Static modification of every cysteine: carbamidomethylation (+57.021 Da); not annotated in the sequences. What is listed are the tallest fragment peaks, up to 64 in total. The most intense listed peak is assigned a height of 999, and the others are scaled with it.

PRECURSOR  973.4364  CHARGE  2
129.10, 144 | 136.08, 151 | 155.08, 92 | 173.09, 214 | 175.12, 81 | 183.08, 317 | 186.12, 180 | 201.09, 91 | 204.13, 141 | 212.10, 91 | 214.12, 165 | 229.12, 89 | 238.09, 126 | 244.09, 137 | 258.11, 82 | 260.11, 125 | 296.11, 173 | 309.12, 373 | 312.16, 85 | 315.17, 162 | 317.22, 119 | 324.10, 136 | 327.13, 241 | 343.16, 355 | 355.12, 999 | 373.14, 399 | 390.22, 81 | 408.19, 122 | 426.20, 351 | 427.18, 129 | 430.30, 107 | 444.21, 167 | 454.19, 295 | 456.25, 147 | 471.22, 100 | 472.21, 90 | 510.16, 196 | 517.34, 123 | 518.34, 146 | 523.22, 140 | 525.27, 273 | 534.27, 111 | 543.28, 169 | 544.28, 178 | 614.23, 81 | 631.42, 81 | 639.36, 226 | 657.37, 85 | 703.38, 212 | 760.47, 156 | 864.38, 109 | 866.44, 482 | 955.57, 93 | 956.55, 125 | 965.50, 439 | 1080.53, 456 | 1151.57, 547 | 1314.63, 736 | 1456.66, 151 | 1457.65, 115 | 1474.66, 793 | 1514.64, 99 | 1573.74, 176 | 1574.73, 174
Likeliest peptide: EAGDVCYADVYRDGTGVV [confident]
Calculated mass: 1944.8524 Da; Source protein: Serine/arginine-rich splicing factor 1 (SRSF1, Q07955); Protein positions: 143-160; Organism: Homo sapiens; Precursor neutral mass: 1944.858 Da
Annotated peaks: 136.08 -> imm Y, 173.09 -> a2, 183.08 -> b2-H2O, 201.09 -> b2, 244.09 -> int. AGD, 258.11 -> b3, 260.11 -> int. VC, 296.11 -> int. CY-CO, 315.17 -> int. GTGV, 324.10 -> int. CY, 343.16 -> int. AGDV, 355.12 -> b4-H2O, 373.14 -> b4, 444.21 -> a5, 454.19 -> b5-H2O, 472.21 -> b5, 510.16 -> int. CYAD, 534.27 -> int. DVYR, 614.23 -> b6-H2O, 703.38 -> y7, 864.38 -> y16-H2O(2+), 866.44 -> y8, 965.50 -> y9, 1080.53 -> y10, 1151.57 -> y11, 1314.63 -> y12, 1456.66 -> y13-H2O, 1457.65 -> y13-NH3, 1474.66 -> y13, 1514.64 -> b13, 1573.74 -> y14

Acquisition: Sample: Homo sapiens. How were the ions fragmented? By HCD.